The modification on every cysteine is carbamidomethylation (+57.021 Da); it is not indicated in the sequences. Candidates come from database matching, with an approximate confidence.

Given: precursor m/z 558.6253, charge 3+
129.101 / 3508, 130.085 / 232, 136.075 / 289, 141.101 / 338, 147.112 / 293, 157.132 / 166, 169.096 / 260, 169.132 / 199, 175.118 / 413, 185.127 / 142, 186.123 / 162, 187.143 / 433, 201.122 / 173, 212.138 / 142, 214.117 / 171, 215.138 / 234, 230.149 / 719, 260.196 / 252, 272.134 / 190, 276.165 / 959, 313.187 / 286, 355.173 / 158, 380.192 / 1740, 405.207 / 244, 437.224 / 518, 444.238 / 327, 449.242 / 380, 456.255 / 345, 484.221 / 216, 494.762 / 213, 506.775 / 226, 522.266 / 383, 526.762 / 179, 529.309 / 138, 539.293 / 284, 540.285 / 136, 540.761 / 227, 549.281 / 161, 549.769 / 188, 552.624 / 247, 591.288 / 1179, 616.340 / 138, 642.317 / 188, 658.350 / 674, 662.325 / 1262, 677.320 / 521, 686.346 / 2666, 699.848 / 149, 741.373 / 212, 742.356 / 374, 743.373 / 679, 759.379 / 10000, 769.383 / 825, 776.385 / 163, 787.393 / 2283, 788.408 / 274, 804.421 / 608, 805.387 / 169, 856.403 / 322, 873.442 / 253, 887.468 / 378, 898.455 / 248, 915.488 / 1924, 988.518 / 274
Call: RDIATETKPAWETR (very strong)
PTMs: none | Formula: C72H116N22O24 | Precursor error: +0.5 ppm | Intensity explained: 72% | Bond coverage: 10 of 13 | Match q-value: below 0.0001 | Protein: Translocase of chloroplast 34 (TOC34, Q41009) | Taxon: Pisum sativum | Order not fixed by the main ion series: R1-D2, I3-A4, T5-E6
Assigned peaks:
ion	m/z
y6	759.379
b6	686.346
b7	787.393
b8	915.488
y6^2	380.192
y5	662.325
y4	591.288
y2	276.165
b7-H2O	769.383
internal TK	230.149
a6	658.350
y1	175.118
b8-H2O^2	449.242
y7	887.468
y6-NH3	742.356
b4	456.255
internal PA-CO	141.101
y7^2	444.238
b5-H2O	539.293
y8	988.518
internal PA	169.096
b8-NH3	898.455
precursor-H2O^3	552.624
y3	405.207
b9^2	506.775
internal PAWE	484.221
y8^2	494.762
y6-H2O	741.373
b2	272.134
internal IA-CO	157.132
internal PAW	355.173
b12^2	699.848
internal IA	185.127
internal TK-H2O	212.138

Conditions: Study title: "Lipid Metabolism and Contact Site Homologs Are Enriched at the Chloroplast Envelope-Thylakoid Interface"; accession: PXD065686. Biological source: Lathyrus oleraceus. Experimental condition: material: chloroplast membrane fraction; extract: sucrose gradient membrane fraction, in-gel tryptic digest. Cleavage enzyme: trypsin. Instrument of acquisition: Orbitrap Eclipse.